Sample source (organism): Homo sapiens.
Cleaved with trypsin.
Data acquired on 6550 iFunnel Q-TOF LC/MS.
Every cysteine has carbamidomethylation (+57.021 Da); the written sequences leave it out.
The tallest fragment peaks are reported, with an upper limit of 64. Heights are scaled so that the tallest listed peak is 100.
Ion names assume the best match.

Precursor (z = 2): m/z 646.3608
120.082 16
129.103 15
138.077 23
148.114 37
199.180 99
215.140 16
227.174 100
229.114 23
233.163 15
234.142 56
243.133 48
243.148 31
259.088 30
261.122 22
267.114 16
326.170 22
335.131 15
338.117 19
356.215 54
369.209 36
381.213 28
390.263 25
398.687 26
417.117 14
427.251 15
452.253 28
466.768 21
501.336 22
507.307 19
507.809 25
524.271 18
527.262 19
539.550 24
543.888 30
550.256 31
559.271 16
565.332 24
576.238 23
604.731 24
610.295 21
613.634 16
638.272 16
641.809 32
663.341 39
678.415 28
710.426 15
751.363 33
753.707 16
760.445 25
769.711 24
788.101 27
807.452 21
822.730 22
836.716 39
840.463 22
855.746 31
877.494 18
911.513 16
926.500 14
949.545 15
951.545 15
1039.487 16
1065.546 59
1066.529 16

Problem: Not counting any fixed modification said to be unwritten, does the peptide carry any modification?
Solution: No, there is none to report.

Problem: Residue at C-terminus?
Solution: Lysine, K.

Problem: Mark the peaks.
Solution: 234.142: y2, 381.213: y3, 452.253: y4, 565.332: y5, 678.415: y6, 807.452: y7, 1065.546: y9, 227.174: b2, 356.215: b3, 840.463: b7, 911.513: b8, 129.103: y1-H2O, 524.271: y9-H2O++, 199.180: a2, 427.251: EIIA internal, 120.082: imm. F

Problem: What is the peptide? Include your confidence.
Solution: LLEEEIIAFSK [0.99]

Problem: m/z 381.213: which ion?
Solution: The peak at m/z 381.213 is the ion y3, which here means the last 3 residues (FSK), charge 1+.

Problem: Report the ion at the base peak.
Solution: At m/z 227.174: b2, corresponding to the first 2 residues (LL), charge 1+.